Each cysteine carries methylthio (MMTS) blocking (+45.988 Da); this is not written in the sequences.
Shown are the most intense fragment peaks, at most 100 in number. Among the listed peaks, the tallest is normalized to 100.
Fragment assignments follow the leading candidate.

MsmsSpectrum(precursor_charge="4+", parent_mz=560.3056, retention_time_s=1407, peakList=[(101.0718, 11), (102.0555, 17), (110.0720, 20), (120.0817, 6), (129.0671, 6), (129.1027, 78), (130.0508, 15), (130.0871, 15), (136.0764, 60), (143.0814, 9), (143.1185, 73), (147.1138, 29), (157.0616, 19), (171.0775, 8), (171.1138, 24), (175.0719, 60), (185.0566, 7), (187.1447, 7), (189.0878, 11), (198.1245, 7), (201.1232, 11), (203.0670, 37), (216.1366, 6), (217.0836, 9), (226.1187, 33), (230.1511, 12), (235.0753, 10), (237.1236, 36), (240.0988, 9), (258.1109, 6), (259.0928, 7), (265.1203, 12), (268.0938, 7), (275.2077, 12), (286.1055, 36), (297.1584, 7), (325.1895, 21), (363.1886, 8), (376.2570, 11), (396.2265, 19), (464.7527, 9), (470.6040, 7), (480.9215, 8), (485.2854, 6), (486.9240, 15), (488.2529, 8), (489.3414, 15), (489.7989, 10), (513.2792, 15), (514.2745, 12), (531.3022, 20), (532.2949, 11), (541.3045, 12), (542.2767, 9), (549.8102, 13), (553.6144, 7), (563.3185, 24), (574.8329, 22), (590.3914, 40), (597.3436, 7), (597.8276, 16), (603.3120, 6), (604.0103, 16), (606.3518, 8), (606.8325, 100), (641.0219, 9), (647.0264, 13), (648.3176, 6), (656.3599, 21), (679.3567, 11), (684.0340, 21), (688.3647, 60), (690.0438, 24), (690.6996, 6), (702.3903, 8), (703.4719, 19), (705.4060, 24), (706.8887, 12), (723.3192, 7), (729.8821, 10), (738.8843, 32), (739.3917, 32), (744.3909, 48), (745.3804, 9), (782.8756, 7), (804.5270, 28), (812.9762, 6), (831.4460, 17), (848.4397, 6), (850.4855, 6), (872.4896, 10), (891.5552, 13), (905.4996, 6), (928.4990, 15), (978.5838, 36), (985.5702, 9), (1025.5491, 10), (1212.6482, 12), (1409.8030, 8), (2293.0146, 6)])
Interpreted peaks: E immonium 102.0555; y1-H2O+ 129.1027; y1-NH3+ 130.0871; a2+ 143.1185; y1+ 147.1138; b2+ 171.1138; y3+ 363.1886; y13+++ 470.6040; b15+++ 531.3022; y17+++ 604.0103; y18+++ 647.0264; y19+++ 690.0438; y13++ 705.4060; b14-NH3++ 739.3917; y7+ 744.3909; y15++ 812.9762; y8+ 872.4896; y17++ 905.4996; y9+ 985.5702; y19-H2O++ 1025.5491; y13+ 1409.8030
Proposed sequence: AVEEANSKPVEVIKPNGLSEK [very high]
PTMs: none | Elemental formula: C97H164N26O34 | Mass error: +1.3 ppm | Organism: Saccharomyces cerevisiae | Measured neutral mass: 2237.193 Da

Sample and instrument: In terms of species, the sample is from Saccharomyces cerevisiae. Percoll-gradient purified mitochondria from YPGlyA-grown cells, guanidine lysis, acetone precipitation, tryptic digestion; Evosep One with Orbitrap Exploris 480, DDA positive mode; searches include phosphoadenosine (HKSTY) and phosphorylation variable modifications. Experimental condition: material: mitochondria; method: Orbitrap Exploris 480, DDA positive mode. Digestion enzyme: trypsin.